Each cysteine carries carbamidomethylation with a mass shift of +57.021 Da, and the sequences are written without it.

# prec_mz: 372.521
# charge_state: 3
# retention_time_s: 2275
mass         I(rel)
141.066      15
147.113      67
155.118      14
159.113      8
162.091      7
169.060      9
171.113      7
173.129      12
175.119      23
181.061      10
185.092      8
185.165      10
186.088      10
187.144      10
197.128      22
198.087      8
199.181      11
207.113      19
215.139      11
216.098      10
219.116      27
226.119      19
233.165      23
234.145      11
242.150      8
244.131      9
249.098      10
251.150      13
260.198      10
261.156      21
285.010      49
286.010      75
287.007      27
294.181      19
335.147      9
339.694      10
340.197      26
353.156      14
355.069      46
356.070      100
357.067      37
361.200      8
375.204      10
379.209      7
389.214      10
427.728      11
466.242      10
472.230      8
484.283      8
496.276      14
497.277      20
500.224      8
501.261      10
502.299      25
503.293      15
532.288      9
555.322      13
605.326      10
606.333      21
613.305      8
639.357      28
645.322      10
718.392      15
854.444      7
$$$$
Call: ANDPYAHLSK
Est. probability: 0.90
PTMs: none | Molecular formula: C49H74N14O16 | Theoretical neutral mass: 1114.5407 Da | Bonds covered: 6 of 9 | Order taken from the database: A1-N2, D3-P4, H7-L8
Explained peaks: 147.113 [y1] | 718.392 [y6] | 555.322 [y5] | 234.145 [y2] | 186.088 [b2] | 169.060 [b2-NH3] | 484.283 [y4]

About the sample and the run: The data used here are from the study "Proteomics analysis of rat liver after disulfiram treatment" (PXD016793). Biological source: Rattus norvegicus. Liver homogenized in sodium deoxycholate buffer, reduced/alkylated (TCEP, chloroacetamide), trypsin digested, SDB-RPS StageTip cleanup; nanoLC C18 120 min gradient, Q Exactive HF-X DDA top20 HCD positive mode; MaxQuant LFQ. Recorded for this sample: strain: Sprague-Dawley; material: liver; treatment: none (standard diet alone); dose: 0 mg/kg body weight; medium: standard diet; time: 12 weeks. Digest: trypsin. The spectra were recorded with HCD fragmentation.